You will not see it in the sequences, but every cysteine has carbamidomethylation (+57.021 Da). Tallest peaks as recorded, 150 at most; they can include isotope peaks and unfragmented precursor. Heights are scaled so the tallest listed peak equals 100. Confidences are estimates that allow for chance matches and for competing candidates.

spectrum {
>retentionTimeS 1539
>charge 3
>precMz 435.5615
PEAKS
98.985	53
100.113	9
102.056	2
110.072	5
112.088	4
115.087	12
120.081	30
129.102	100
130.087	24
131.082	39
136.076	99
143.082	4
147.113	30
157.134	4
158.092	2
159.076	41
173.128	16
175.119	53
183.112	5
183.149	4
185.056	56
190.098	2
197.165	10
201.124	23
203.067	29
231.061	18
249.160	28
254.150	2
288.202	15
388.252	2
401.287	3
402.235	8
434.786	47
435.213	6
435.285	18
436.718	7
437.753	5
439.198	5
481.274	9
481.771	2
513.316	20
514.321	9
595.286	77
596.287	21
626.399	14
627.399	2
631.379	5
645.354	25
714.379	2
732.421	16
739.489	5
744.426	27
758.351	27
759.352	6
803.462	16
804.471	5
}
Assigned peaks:
147.113  y1
388.252  y3
631.379  y5
732.421  y6
803.462  y7
402.235  y7++
437.753  y8++
481.274  y9++
231.061  b2
129.102  y1-H2O
130.087  y1-NH3
203.067  a2
481.771  y9++ M+1
804.471  y7 M+1
Peptide call: DDLSAATDKLQK [0.99]
Chemical formula: C54H93N15O22 | Calculated monoisotopic mass: 1303.6620 Da | Mass error: +0.5 ppm | Matched intensity: 24% | Bonds covered: 8 of 11 | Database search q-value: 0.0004

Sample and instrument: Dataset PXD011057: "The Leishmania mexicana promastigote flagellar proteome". The analysed material came from Leishmania mexicana MHOM/GT/2001/U1103. Recorded for this sample: run type: fraction series; time: promastigote stage; material: deflagellated cell bodies; extract: detergent-soluble (1% octylglucoside supernatant); fraction: gel slice 3. Enzyme used for proteolysis: trypsin. The measurements were made on Q Exactive.